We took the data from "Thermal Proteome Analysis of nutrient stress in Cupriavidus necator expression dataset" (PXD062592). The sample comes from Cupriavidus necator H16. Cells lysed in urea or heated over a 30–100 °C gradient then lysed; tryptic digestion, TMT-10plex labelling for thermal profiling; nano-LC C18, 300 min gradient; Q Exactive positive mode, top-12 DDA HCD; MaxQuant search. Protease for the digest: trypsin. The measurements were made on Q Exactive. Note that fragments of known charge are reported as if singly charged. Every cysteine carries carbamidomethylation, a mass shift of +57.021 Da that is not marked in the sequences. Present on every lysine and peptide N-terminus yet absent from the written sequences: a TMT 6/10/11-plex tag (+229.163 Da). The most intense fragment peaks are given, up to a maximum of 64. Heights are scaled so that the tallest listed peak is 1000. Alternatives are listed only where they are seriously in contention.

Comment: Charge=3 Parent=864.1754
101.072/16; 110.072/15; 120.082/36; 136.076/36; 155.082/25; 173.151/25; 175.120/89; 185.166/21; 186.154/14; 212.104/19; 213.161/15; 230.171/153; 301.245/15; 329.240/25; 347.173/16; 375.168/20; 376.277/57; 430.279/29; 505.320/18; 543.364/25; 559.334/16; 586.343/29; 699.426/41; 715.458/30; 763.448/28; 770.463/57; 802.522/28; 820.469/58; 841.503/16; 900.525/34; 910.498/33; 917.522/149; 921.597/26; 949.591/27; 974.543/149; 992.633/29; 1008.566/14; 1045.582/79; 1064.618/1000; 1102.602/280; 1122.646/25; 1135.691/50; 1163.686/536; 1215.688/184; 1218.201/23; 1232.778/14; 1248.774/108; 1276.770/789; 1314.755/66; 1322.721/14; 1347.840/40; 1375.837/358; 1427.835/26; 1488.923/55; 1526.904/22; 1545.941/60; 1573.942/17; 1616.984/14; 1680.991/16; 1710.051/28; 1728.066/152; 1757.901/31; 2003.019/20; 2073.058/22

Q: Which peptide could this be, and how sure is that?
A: SKQFDVLVIGAGPGGYIAAIR
Certainty: confident

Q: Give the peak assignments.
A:
1064.618 → b5
1276.770 → b7
1163.686 → b6
1375.837 → b8
1102.602 → y12
1215.688 → y13
230.171 → intact tag
974.543 → y10
917.522 → y9
1248.774 → a7
175.120 → y1
1045.582 → y11
1314.755 → y14
1545.941 → b10
820.469 → y8
1488.923 → b9
1135.691 → a6
1347.840 → a8
120.082 → immonium F
136.076 → immonium Y
430.279 → y4
802.522 → b3
763.448 → y7
949.591 → b4
1427.835 → y15
921.597 → a4
543.364 → y5
155.082 → int(GP)
1526.904 → y16
185.166 → int(VL-CO)
375.168 → int(PGGY)
212.104 → int(GPG)
101.072 → immonium Q
213.161 → int(VL)
1616.984 → b11

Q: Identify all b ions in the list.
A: b3, b4, b5, b6, b7, b8, b9, b10 and b11.

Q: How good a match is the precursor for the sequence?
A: The theoretical m/z is 864.1756, which gives an error of -0.2 ppm.